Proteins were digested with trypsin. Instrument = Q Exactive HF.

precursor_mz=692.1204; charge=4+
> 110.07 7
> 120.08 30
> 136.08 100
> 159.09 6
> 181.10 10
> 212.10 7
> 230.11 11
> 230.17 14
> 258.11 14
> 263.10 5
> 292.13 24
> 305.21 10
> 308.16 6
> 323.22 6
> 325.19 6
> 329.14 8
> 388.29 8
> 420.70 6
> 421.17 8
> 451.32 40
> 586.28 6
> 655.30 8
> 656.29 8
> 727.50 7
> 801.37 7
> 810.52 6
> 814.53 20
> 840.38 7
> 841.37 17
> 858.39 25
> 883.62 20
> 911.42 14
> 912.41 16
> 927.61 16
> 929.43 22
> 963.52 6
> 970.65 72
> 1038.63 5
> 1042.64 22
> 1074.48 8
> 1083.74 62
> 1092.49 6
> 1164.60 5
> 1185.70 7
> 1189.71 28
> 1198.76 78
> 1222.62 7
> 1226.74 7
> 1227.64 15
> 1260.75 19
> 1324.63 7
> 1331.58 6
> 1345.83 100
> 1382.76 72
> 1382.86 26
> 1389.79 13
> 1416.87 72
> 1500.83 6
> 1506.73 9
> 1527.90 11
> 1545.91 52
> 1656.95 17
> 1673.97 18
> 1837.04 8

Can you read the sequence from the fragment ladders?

The neutral mass calculated from the precursor m/z 692.1204 and charge 4+ is 2764.452 Da.

y series, reading in from the C-terminus, initial value water plus a proton (19.018):
y1 451.32: +432.30 = K(+304.21)
y2 883.62: +432.30 = K(+304.21)
y3 970.65: +87.03 = S
y4 1083.74: +113.09 = L/I
y5 1198.76: +115.02 = D
y6 1345.83: +147.07 = F
y7 1416.87: +71.04 = A
y8 1545.91: +129.04 = E
y9 1673.97: +128.06 = Q
y10 1837.04: +163.07 = Y
Difference between MH+ and the last y ion: 928.42 = a gap of unknown composition

Reading the b ions from the N-terminus, with a proton (1.007) as the start:
b2 230.11: +229.10 = a gap that could be Q + T
b? 586.28: +356.17 = a gap of unknown composition
b? 801.37: +215.09 = a gap that could be N + T, or Q + S
b? 858.39: +57.02 = G
b? 929.43: +71.04 = A
b? 1092.49: +163.06 = Y

Together the steps give {229.10}{356.17}{215.09}GAYQEAFDLSK[TMTpro]K[TMTpro], with each open stretch written as its mass. Each L may be isoleucine.

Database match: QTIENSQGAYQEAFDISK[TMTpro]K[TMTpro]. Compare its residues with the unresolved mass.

QT weighs 229.106, for the gap of 229.10.
IEN weighs 356.170, for the gap of 356.17.
SQ weighs 215.091, for the gap of 215.09.
The whole peptide comes to 2764.453 Da, against 2764.452 measured.

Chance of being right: 0.99
Peak labels: imm. F (120.08), imm. Y (136.08), b2-H2O (212.10), b2 (230.11), internal-QE (258.11), internal-FD (263.10), internal-YQ (292.13), cleaved tag (305.21), b3-H2O (325.19), internal-QEA (329.14), internal-YQE (421.17), y1 (451.32), b5 (586.28), b6-H2O (655.30), b6-NH3 (656.29), b7 (801.37), b8-H2O (840.38), b8-NH3 (841.37), b8 (858.39), y2 (883.62), b9-H2O (911.42), b9-NH3 (912.41), b9 (929.43), y3 (970.65), b10-H2O (1074.48), y4 (1083.74), b10 (1092.49), y5 (1198.76), b12-H2O (1331.58), y6 (1345.83), y7 (1416.87), y8-H2O (1527.90), y8 (1545.91), y9-NH3 (1656.95), y9 (1673.97), y10 (1837.04)